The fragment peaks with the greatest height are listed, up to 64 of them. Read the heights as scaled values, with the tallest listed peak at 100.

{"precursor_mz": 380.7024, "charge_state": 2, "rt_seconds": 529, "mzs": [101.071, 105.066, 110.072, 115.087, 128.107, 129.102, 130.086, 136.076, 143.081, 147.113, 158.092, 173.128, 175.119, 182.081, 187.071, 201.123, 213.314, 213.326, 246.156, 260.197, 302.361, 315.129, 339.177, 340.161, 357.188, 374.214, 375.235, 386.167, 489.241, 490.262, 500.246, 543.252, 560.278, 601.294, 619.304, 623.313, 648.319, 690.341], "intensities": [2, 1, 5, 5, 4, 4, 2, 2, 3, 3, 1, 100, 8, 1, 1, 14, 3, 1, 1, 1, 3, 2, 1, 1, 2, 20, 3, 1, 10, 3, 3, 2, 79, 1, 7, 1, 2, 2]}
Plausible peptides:
  SIADQAR 99%
Modifications: none; Monoisotopic mass: 759.3875 Da; Precursor mass error: +3.6 ppm; Explained intensity: 80%; Bond coverage: 5 of 6; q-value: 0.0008
Matched peaks: 175.12 is y1 +R | 246.16 is y2 +A | 374.21 is y3 +Q | 489.24 is y4 +D | 560.28 is y5 +A | 201.12 is b2 +SI | 158.09 is y1-NH3 | 357.19 is y3-NH3 | 543.25 is y5-NH3 | 173.13 is a2 | 187.07 is AD internal | 315.13 is ADQ internal | 386.17 is ADQA internal | 101.07 is Imm-Q

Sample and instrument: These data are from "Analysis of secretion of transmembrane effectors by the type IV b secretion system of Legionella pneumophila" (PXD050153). The sample material stems from Legionella pneumophila. The protein sample was treated with trypsin for digestion. Precursors were fragmented using HCD; instrument: Q Exactive.